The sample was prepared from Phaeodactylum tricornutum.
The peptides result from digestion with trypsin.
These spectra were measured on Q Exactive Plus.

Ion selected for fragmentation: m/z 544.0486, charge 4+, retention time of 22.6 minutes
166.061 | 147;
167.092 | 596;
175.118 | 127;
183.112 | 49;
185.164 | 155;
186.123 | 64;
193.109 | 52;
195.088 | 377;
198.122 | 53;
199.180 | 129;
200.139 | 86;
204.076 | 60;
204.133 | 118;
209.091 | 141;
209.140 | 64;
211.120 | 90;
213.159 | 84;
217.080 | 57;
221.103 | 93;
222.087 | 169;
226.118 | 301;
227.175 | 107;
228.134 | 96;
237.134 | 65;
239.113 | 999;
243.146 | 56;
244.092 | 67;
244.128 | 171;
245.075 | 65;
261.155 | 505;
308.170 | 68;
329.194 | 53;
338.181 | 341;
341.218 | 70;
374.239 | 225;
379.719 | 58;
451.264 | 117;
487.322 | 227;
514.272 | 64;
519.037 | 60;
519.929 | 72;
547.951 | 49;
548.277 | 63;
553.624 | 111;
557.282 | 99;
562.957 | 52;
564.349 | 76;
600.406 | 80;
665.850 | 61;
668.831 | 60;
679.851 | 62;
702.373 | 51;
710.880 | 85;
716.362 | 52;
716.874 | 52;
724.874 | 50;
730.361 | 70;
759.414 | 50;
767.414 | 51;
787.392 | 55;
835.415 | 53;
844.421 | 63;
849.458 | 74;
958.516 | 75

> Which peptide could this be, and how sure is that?
THVILH[+57.0215]SNQKDENLLINK, 85%

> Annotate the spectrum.
185.164 → internal-VI-CO
199.180 → internal-IL-CO
200.139 → internal-NL-CO
209.140 → internal-HV-CO
211.120 → a2
213.159 → internal-VI
217.080 → internal-DE-CO
221.103 → b2-H2O
227.175 → internal-IL
228.134 → internal-NL
237.134 → internal-HV
239.113 → b2
243.146 → y2-H2O
244.092 → internal-EN
244.128 → y2-NH3
245.075 → internal-DE
261.155 → y2
308.170 → internal-LH[+57.0215]
338.181 → b3
341.218 → internal-NLL
374.239 → y3
379.719 → b6^2
451.264 → b4
487.322 → y4
562.957 → b14^3
564.349 → b5
600.406 → y5
665.850 → b11^2
730.361 → b12^2
787.392 → b13^2
835.415 → b14-NH3^2
958.516 → y8

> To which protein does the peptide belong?
Calreticulin (PHATRDRAFT_41172, B7GDH4), residues 149 to 166.

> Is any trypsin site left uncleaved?
The enzyme failed to cut after K10, giving a count of 1.